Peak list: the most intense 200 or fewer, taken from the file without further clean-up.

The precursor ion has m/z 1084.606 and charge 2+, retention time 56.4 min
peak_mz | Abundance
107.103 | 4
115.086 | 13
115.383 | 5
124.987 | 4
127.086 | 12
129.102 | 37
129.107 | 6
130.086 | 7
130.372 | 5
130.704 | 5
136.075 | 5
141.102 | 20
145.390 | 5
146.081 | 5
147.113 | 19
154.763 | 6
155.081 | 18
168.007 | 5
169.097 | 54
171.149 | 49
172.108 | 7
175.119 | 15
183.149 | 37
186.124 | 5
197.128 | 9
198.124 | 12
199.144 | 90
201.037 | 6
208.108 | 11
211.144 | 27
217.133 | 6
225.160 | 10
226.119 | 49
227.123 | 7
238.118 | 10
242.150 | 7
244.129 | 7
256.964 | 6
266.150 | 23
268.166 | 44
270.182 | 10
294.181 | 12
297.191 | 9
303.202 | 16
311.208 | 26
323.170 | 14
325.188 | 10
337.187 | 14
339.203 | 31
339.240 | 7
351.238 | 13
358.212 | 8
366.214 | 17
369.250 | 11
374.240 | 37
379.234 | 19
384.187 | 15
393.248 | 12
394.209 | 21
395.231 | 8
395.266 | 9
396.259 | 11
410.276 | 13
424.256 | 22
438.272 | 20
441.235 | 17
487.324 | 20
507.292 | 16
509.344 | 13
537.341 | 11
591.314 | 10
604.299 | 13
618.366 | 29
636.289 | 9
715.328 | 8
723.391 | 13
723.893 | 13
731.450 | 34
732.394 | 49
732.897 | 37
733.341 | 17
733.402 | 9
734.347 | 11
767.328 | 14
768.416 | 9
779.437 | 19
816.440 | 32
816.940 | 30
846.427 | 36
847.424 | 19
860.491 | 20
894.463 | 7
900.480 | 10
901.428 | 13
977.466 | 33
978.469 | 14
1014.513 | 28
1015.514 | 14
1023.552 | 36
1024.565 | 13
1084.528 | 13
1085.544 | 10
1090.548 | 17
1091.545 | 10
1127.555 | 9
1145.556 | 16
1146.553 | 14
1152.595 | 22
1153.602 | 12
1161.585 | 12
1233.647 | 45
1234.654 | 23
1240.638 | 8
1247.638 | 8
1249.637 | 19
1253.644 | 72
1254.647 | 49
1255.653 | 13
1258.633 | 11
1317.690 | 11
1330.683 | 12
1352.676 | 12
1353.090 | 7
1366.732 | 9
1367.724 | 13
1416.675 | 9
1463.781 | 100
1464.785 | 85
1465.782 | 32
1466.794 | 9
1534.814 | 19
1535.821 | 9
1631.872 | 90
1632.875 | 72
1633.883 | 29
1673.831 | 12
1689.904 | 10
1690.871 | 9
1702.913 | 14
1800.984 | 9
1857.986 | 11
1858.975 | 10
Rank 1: VVIGPAPAPITEYELMIAGVK
Posterior probability: 99%
PTMs: none
Molecular formula: C101H166N22O28S
Calculated mass: 2167.1963 Da
Matched intensity: 58%
Bond coverage: 17 of 20
Measured neutral mass: 2167.197 Da
Stretches of unproven order: I3-G4, G19-V20
Assignments:
y1-H2O+	129.10
y1-NH3+	130.09
imm. Y	136.08
y1+	147.11
a2+	171.15
b2+	199.14
internal GPA	226.12
internal GPA 13C	227.12
internal IAG	242.15
internal PAP	266.15
internal IGP	268.17
internal VIG	270.18
y3+	303.20
internal GPAP	323.17
internal PAPA	337.19
internal IGPA	339.20
b4-H2O+	351.24
b4+	369.25
y4+	374.24
internal PAPI	379.23
internal PITE	441.24
y5+	487.32
a6+	509.34
b6+	537.34
internal PITEY	604.30
y6+	618.37
y13-H2O++	723.39
y13-H2O++ 13C	723.89
y7+	731.45
y13++	732.39
y13++ 13C	732.90
internal PITEYE	733.34
y13++ 13C2	733.40
internal PITEYE 13C	734.35
y15++	816.44
y15++ 13C	816.94
y8+	860.49
y17++	900.48
y9+	1023.55
y10+	1152.60
y10+ 13C	1153.60
y11+	1253.64
y11+ 13C	1254.65
y11+ 13C2	1255.65
y12+	1366.73
y12+ 13C	1367.72
y13+	1463.78
y13+ 13C	1464.79
y13+ 13C2	1465.78
y13+ 13C3	1466.79
y14+	1534.81
y14+ 13C	1535.82
y15+	1631.87
y15+ 13C	1632.88
y15+ 13C2	1633.88
y16+	1702.91

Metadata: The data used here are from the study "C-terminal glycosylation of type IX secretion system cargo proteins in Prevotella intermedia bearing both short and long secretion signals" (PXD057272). Sample species: Prevotella intermedia ATCC 25611 = DSM 20706. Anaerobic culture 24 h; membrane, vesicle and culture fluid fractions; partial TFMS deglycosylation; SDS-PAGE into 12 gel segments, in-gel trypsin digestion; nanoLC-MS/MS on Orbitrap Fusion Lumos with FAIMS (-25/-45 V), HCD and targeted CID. Sample conditions: strain: ATCC 25611; medium: brain-heart infusion and tryptic soy broth with hemin, vitamin K and cysteine; time: 24 h growth. Proteins were cut into peptides with trypsin. The mass spectrometer was Orbitrap Fusion Lumos.